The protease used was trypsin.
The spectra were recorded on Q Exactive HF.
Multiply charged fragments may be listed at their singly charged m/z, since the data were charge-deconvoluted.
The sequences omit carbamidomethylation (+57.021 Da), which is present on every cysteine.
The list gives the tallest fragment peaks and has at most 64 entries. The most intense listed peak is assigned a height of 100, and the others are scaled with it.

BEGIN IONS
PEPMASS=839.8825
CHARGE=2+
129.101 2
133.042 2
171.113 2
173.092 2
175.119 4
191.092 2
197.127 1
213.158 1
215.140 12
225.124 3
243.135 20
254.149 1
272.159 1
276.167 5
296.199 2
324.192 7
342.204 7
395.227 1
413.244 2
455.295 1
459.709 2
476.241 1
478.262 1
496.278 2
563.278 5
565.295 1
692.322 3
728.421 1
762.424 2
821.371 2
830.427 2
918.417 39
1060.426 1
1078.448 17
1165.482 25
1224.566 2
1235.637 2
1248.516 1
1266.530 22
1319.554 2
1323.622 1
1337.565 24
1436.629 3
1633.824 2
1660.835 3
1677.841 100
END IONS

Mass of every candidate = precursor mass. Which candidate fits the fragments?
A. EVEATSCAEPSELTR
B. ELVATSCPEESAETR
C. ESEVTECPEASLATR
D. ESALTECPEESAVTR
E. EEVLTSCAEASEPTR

Final answer: B, ELVATSCPEESAETR. b and y ion matches: 2 for A, 15 for B, 2 for C, 2 for D and 2 for E.

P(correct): 0.99
Explained peaks: 133.042 immonium C(cam) | 171.113 internal VA | 173.092 internal AT | 175.119 y1 | 213.158 internal LV | 215.140 a2 | 225.124 b2-H2O | 243.135 b2 | 254.149 internal VAT-H2O | 272.159 internal VAT | 276.167 y2 | 324.192 b3-H2O | 342.204 b3 | 395.227 b4-H2O | 413.244 b4 | 459.709 y8++ | 496.278 b5-H2O | 563.278 y5 | 692.322 y6 | 821.371 y7 | 918.417 y8 | 1078.448 y9 | 1165.482 y10 | 1248.516 y11-H2O | 1266.530 y11 | 1319.554 y12-H2O | 1337.565 y12 | 1436.629 y13